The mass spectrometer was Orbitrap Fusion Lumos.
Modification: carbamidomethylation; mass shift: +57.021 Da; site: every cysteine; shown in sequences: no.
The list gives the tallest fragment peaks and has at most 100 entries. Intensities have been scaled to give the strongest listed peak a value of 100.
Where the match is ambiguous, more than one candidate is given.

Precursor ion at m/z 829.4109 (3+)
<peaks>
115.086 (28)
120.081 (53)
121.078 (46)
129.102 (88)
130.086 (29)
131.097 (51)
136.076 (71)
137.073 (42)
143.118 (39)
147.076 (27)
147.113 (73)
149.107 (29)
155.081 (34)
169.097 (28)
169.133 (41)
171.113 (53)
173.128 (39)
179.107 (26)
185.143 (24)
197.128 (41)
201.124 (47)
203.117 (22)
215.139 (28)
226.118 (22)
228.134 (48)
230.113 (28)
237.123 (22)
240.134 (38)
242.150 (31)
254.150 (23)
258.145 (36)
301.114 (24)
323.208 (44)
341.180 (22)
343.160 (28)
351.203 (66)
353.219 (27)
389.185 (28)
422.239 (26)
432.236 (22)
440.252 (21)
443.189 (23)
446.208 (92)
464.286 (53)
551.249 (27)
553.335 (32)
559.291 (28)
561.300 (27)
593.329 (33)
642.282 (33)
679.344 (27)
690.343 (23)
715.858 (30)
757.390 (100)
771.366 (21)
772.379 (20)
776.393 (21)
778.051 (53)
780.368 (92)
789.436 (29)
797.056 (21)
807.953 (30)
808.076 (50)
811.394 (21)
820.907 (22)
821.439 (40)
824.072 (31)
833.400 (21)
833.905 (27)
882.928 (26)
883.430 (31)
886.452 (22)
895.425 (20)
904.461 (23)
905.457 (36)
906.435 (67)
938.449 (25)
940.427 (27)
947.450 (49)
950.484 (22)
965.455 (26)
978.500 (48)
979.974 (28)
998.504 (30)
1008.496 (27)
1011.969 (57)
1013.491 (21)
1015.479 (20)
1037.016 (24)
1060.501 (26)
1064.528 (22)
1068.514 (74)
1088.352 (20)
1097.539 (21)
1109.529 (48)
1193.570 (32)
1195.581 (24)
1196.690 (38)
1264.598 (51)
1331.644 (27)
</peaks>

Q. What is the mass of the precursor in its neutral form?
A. First m/z − 1.00728, then × 3: 2485.211 Da.

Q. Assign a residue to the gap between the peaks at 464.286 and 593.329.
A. Subtraction gives 129.043, which matches the residue mass of glutamate (E) (129.043).

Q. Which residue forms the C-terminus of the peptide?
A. Lysine, i.e. K.

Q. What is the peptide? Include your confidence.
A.
1. PGPVIEEVNEEALMDAIKEQM[Oxidation]K (almost certain)

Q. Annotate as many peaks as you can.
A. 129.102 y1-H2O | 130.086 y1-NH3 | 137.073 b2-H2O | 147.113 y1 | 155.081 b2 | 254.150 int GPV | 323.208 a4 | 343.160 int EVN | 351.203 b4 | 432.236 y7++ | 464.286 b5 | 551.249 y4 | 593.329 b6 | 679.344 y5 | 778.051 y20+++ | 797.056 y21+++ | 808.076 precursor-CH4SO+++ | 821.439 b8 | 833.400 y14++ | 833.905 y14++ 13C | 882.928 y15++ | 883.430 y15++ 13C | 938.449 y16-H2O++ | 947.450 y16++ | 978.500 y8 | 979.974 y17-CH4SO++ | 1011.969 y17++ | 1064.528 b10 | 1068.514 y18++ | 1109.529 y9 | 1193.570 b11 | 1264.598 b12